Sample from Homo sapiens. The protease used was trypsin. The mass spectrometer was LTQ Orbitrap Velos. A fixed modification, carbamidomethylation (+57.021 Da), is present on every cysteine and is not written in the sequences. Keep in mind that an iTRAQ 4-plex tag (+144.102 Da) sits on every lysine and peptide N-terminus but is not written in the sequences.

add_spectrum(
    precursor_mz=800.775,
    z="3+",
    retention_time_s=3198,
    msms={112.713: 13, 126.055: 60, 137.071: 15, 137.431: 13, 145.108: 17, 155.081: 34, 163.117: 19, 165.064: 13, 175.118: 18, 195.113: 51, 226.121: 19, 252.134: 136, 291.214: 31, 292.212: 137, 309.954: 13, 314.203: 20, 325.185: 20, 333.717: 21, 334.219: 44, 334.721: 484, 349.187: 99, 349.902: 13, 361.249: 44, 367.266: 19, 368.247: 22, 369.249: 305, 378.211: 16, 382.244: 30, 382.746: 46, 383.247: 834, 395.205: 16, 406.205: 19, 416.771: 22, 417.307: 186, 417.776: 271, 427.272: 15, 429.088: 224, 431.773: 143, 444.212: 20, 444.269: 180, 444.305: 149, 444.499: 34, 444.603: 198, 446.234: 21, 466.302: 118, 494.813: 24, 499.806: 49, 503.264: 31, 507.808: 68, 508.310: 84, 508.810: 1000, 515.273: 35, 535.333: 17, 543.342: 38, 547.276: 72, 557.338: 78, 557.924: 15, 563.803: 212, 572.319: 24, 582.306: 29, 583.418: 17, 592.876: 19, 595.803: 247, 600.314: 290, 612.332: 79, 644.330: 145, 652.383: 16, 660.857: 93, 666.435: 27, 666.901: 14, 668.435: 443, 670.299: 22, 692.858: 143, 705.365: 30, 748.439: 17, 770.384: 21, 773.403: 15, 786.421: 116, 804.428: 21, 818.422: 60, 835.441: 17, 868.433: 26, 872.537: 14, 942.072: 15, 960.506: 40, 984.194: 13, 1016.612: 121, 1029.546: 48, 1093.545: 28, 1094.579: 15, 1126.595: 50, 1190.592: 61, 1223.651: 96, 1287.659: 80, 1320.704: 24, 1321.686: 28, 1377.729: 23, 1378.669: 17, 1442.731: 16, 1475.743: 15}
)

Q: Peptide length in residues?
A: Length: 20 residues.

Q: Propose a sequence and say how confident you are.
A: KPPGPPPGPPPPQVVQM[+15.9949]YGR (prob. 99%)

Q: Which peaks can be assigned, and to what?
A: 508.810 -> b8(2+) | 383.247 -> b5(2+) | 334.721 -> b4(2+) | 668.435 -> b4 | 595.803 -> y10(2+) | 563.803 -> y10-64(2+) | 417.307 -> b1 | 644.330 -> y11(2+) | 692.858 -> y12(2+) | 431.773 -> b6(2+) | 252.134 -> PPG internal | 1016.612 -> b8 | 786.421 -> y15-64(2+) | 349.187 -> PPGP internal | 1223.651 -> y11-64 | 660.857 -> y12-64(2+) | 1287.659 -> y11 | 612.332 -> y11-64(2+) | 557.338 -> b9(2+) | 547.276 -> y9(2+) | 1190.592 -> y10 | 818.422 -> y15(2+) | 195.113 -> PP internal | 1126.595 -> y10-64 | 499.806 -> b8-18(2+) | 1029.546 -> y9-64 | 515.273 -> y9-64(2+) | 155.081 -> PG internal | 503.264 -> PGPPPG internal | 705.365 -> y6-64 | 1321.686 -> y12-64+i | 1093.545 -> y9 | 868.433 -> y7 | 1320.704 -> y12-64 | 1377.729 -> y13-64 | 670.299 -> y5 | 804.428 -> y7-64 | 446.234 -> PPGPP internal | 325.185 -> PQV internal | 226.121 -> PQ internal | 175.118 -> y1 | 145.108 -> intact tag | 583.418 -> a3 | 395.205 -> y3